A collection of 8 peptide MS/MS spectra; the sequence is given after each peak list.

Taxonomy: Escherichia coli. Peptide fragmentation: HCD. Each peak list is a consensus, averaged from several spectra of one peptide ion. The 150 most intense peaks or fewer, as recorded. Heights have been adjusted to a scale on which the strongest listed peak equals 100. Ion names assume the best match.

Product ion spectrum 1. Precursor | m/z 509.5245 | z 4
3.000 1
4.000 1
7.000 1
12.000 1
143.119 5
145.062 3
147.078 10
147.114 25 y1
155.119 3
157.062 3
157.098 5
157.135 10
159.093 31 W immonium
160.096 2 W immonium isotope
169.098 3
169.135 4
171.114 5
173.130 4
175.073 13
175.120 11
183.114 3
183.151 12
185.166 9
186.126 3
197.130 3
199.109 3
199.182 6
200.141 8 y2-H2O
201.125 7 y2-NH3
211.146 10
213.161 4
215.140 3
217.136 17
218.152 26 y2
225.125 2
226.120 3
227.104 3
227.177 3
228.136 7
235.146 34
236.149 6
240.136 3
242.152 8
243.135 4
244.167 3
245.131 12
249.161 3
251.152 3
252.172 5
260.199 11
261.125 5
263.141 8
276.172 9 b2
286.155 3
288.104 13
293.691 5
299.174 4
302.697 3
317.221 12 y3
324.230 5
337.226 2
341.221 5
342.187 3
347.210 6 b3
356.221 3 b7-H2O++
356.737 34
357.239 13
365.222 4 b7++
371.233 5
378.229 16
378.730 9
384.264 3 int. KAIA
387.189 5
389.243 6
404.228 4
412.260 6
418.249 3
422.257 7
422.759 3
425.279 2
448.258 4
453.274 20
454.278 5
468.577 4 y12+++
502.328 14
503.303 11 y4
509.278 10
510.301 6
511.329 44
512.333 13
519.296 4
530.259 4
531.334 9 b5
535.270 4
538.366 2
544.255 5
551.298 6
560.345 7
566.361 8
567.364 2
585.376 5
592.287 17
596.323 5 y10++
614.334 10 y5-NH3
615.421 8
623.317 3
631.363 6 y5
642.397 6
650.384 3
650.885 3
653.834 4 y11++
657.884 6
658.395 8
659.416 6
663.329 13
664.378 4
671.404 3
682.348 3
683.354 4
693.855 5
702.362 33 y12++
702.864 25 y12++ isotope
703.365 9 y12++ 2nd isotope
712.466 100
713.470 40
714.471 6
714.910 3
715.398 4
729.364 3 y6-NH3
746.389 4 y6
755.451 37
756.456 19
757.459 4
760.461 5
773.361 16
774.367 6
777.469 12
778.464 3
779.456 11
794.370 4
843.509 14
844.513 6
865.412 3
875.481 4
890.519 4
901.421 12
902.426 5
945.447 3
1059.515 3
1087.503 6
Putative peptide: FKAIATPDRAAFDQWVAK (firm)

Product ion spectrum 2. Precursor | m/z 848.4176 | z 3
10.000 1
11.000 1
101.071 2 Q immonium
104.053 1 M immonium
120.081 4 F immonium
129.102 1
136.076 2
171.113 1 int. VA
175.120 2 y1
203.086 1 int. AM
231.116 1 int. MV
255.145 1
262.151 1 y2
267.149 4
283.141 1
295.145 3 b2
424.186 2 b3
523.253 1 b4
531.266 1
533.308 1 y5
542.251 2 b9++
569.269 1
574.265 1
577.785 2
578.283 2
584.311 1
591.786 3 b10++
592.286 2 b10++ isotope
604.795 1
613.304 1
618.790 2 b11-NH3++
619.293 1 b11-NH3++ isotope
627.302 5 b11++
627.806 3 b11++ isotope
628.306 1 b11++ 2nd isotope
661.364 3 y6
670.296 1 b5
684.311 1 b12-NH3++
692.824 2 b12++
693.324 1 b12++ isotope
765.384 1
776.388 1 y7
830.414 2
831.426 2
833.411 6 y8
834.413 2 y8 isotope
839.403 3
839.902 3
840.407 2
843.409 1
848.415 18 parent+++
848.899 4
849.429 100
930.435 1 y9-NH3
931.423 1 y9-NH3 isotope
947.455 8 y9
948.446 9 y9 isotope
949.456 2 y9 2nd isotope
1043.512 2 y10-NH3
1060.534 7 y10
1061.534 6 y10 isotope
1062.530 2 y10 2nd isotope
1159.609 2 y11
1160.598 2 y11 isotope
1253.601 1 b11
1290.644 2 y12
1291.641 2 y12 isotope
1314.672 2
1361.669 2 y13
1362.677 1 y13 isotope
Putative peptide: FFEVM[+15.9949]KGNNVAMVINGDQGTISR (firm)

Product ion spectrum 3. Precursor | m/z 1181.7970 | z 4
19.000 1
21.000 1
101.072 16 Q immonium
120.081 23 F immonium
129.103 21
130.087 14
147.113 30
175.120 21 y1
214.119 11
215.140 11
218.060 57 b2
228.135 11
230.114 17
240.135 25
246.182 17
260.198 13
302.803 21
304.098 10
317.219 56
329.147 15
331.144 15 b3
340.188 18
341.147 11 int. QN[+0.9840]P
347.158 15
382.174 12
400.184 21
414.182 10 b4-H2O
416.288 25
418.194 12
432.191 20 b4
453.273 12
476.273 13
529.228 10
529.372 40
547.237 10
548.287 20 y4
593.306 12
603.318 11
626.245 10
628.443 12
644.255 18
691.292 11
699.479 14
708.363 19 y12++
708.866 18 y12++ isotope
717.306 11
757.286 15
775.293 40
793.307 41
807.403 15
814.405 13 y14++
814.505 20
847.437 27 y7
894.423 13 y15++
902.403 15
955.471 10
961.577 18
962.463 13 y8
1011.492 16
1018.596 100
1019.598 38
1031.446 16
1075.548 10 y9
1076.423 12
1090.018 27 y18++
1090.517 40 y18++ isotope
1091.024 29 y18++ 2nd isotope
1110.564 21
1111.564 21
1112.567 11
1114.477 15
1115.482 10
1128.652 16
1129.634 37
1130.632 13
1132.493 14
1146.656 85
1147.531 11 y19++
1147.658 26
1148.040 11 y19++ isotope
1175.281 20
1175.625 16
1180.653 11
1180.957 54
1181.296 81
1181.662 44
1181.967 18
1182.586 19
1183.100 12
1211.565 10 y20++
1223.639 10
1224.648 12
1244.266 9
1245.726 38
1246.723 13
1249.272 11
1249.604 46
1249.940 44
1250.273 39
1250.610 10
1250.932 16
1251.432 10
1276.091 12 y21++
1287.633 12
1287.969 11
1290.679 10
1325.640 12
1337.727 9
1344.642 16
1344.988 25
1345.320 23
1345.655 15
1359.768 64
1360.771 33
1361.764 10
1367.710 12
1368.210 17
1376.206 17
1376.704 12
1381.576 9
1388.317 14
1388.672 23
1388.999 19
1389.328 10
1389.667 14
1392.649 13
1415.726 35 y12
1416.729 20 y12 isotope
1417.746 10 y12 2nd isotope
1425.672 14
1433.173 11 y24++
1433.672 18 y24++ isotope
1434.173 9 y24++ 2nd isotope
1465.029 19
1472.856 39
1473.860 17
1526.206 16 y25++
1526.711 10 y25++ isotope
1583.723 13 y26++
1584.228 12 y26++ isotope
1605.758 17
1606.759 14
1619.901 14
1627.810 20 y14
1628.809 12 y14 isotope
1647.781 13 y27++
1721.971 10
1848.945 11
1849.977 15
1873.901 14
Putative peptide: GC[+57.0215]LTQM[+15.9949]GDIPLDIKDWSQVEQN[+0.9840]PFFC[+57.0215]PDPDKIDALDELMR (firm)

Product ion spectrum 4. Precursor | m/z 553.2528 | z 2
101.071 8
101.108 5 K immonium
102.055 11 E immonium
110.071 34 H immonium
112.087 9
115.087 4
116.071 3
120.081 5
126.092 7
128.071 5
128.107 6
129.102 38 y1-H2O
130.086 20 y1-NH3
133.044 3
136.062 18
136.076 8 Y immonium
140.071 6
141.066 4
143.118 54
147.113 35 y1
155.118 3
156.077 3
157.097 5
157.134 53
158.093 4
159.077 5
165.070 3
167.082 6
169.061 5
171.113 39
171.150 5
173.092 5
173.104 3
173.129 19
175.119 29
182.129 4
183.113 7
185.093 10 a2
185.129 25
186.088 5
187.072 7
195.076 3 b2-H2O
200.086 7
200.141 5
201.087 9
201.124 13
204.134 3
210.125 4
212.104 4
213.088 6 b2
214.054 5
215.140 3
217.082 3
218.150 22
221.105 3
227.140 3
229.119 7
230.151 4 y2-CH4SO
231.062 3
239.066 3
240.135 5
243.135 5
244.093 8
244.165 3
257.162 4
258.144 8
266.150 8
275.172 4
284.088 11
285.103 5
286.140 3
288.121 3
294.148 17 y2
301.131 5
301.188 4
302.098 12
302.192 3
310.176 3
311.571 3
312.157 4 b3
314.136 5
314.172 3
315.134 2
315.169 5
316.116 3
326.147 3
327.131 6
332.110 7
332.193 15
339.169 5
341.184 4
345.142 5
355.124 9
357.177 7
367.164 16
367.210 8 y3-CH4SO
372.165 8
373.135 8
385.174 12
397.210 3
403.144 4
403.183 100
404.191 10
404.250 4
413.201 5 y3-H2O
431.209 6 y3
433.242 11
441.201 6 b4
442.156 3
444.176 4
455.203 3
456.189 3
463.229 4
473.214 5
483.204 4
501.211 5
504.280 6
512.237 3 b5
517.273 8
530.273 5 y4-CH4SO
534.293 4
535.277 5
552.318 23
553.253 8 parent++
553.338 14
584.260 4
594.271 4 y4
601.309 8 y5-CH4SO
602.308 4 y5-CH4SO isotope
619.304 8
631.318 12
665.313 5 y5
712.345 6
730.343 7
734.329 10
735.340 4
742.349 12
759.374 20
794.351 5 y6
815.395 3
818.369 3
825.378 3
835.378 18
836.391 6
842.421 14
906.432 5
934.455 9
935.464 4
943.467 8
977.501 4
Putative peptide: E[-18.0106]TVEAYHM[+15.9949]K (good)

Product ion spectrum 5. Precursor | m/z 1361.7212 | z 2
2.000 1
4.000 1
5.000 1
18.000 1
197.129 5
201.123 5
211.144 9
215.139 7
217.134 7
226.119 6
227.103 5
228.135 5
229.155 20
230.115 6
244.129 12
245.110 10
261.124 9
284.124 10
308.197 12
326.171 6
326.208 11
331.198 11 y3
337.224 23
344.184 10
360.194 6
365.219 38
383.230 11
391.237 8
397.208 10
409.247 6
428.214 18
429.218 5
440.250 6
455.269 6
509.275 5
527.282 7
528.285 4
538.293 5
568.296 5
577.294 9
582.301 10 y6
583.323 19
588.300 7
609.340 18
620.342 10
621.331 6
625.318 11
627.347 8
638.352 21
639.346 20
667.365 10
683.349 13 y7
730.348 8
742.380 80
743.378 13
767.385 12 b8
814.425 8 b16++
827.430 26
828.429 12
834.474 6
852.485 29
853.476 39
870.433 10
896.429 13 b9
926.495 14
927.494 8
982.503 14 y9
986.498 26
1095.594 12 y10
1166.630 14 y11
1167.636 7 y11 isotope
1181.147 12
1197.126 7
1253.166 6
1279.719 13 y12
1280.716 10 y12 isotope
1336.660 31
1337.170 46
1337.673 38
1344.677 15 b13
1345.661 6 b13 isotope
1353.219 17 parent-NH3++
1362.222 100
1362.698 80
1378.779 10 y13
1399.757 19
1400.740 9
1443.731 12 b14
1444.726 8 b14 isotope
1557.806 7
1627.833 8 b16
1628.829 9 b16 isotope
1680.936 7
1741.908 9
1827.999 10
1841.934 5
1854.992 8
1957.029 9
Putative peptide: FAGSPLGHEFTSLVLALLWTGGHPSK (good)

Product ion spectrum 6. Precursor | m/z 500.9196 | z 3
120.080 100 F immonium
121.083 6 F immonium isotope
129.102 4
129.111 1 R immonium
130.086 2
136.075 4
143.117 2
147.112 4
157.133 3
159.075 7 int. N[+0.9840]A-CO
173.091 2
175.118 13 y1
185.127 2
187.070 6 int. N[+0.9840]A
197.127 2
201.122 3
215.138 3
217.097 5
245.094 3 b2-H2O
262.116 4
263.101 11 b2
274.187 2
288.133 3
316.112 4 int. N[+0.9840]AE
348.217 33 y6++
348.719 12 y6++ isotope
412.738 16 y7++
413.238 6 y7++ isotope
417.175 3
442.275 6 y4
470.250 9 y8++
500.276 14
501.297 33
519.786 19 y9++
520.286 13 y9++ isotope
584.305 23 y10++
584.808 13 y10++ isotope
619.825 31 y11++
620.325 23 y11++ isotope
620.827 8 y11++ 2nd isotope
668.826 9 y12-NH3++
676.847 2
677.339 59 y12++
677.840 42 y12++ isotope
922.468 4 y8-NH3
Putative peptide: FN[+0.9840]AEVDEPRPGLR (firm)

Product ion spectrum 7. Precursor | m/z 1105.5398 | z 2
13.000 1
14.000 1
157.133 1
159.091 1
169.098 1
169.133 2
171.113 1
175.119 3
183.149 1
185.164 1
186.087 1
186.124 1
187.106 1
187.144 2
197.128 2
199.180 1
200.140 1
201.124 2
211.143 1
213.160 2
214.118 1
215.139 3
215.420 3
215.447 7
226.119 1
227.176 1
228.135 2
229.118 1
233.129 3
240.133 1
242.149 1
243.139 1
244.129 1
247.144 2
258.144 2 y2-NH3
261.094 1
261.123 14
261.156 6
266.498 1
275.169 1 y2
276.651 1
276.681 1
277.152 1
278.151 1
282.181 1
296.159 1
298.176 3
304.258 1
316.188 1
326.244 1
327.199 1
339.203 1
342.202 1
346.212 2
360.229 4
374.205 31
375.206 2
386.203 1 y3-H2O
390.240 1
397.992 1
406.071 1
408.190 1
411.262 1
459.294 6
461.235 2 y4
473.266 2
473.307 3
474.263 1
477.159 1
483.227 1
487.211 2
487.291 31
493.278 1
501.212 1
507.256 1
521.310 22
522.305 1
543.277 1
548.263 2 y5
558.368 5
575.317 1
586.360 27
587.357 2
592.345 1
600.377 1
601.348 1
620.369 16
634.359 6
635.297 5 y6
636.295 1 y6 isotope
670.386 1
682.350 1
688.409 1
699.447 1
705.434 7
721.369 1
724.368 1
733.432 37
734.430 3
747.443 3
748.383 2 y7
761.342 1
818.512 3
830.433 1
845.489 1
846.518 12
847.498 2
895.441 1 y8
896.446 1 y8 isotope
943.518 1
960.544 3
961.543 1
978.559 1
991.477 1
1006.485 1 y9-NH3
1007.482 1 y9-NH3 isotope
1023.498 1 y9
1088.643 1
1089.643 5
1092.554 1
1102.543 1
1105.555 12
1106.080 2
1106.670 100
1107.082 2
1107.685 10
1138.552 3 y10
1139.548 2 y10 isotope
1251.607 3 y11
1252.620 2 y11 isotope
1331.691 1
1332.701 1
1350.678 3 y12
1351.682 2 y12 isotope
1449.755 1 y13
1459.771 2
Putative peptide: GDFANGAQVVIDQFISSGEQK (good)

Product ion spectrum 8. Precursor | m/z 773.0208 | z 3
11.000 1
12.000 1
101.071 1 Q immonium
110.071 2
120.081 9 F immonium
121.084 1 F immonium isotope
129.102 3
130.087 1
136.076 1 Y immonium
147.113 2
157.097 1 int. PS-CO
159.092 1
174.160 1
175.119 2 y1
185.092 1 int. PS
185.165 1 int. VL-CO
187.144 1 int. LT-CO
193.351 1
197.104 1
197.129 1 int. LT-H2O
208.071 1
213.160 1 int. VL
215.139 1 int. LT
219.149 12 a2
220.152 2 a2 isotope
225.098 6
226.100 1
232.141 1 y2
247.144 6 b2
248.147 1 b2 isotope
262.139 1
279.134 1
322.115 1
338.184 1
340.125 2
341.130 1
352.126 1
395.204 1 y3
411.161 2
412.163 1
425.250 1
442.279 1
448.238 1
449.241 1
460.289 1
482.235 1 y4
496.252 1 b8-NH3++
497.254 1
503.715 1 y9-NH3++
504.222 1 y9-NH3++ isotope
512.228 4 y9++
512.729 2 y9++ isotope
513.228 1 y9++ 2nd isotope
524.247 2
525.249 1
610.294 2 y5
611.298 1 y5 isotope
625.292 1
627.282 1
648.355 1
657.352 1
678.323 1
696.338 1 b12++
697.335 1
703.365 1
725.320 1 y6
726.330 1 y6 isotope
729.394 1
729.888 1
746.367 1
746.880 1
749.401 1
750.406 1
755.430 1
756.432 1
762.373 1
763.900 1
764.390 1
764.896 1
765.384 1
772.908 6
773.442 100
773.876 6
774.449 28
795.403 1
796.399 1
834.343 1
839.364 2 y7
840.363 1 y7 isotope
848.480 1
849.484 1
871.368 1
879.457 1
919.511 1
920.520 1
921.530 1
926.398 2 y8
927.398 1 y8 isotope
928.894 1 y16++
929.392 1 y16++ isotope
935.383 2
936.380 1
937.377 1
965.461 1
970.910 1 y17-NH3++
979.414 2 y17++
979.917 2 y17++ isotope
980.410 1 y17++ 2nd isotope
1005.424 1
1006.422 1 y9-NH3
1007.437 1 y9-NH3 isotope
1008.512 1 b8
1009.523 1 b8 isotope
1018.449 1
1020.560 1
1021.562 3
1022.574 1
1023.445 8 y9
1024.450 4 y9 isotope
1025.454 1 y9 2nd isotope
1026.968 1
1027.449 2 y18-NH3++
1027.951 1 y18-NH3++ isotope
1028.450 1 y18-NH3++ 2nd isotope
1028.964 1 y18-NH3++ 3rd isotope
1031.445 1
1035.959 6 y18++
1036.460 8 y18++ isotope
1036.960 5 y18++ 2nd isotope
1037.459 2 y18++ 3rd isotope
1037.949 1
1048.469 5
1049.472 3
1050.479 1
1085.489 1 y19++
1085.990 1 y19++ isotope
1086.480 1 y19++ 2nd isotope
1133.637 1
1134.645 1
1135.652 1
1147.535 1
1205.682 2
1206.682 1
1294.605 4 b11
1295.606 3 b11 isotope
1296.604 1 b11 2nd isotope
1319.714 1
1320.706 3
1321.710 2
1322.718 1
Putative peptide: FVLTDRFENGDPSNDQSYGR (firm)